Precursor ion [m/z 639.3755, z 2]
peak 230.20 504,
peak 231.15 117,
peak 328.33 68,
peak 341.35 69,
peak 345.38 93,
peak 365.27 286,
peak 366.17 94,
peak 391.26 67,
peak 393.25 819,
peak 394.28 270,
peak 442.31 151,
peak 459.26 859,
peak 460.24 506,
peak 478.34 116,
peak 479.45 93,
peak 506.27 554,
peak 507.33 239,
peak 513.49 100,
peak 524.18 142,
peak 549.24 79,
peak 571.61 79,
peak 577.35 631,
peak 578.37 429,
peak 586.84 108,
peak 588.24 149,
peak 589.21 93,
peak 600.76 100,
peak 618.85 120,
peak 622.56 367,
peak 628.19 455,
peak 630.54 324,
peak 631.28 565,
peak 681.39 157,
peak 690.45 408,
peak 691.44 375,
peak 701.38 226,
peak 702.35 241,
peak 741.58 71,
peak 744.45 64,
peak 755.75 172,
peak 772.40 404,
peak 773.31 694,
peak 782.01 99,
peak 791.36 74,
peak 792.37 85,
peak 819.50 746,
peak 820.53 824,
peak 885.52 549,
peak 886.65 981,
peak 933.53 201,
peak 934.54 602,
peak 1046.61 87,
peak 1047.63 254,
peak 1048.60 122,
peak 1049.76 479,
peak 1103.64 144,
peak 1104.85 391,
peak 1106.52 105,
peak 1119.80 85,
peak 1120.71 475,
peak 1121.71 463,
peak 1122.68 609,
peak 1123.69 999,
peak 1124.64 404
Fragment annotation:
y4²⁺ 230.20
y3-NH3 328.33
a1 365.27
b1 393.25
b1 M+1 394.28
y4-NH3 442.31
y4 459.26
a2 478.34
b2 506.27
b2 M+1 507.33
a3 549.24
b3 577.35
y5 588.24
prec-H2O²⁺ 630.54
b4 690.45
y6 701.38
y7 772.40
a5 791.36
b5 819.50
y8 885.52
b6 933.53
b7 1046.61
b8 1103.64
Assignment: [+229.1629]-YLALENLGR [very strong, 99%]
Molecular formula: C55[13C]4H97N14[15N]O16
Share of listed intensity explained: 39%
Bonds covered: 8 of 8
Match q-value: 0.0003
Neutral mass: 1276.736 Da

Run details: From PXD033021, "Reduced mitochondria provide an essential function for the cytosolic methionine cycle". Sample organism: Paratrimastix pyriformis. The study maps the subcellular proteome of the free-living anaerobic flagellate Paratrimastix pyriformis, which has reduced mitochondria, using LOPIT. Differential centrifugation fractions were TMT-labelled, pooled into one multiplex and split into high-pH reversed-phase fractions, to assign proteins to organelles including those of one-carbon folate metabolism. Sample conditions: material: cells; tmt channels: differential centrifugation subcellular fractions (LOPIT). The peptides result from digestion with trypsin. Acquisition details: instrument Orbitrap Fusion, fragmentation CID. Low-resolution MS/MS; allow 0.5 m/z on fragment masses.